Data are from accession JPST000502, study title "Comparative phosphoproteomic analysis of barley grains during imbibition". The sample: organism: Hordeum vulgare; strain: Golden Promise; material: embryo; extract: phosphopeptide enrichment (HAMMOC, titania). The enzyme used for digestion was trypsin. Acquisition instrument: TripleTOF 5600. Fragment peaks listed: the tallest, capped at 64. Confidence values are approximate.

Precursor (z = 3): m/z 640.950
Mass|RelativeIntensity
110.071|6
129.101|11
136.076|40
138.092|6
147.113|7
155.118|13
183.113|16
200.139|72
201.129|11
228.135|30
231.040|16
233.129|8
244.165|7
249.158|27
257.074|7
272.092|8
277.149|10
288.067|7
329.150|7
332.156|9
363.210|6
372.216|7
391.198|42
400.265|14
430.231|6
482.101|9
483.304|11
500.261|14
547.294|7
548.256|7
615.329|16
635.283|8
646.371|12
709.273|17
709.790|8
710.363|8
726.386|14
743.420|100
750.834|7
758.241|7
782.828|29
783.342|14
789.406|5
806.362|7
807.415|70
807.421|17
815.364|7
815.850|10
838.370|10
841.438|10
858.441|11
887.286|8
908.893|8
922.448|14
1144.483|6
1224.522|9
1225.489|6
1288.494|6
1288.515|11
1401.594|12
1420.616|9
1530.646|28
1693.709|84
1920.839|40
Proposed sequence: NLYLSC[Glutathione]DPYM[Oxidation]RPK (fairly high, 90%)
Modified residues: glutathionylation on C6 and oxidation on M10
Matched intensity: 60%
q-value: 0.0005
Order not fixed by the main ion series: N1-L2, S5-C6
Marked peaks:
743.420: y6-CH4SO
1693.709: y11
200.139: a2
807.415: y6
391.198: b3
136.076: Imm-Y
1920.839: prec
228.135: b2
1530.646: y10
709.273: y9^2
400.265: y3
922.448: y7
646.371: y5-CH4SO
483.304: y4-CH4SO
858.441: y7-CH4SO
129.101: y1-H2O
635.283: prec-NH3^3
710.363: y5
547.294: y4
244.165: y2
147.113: y1
363.210: a3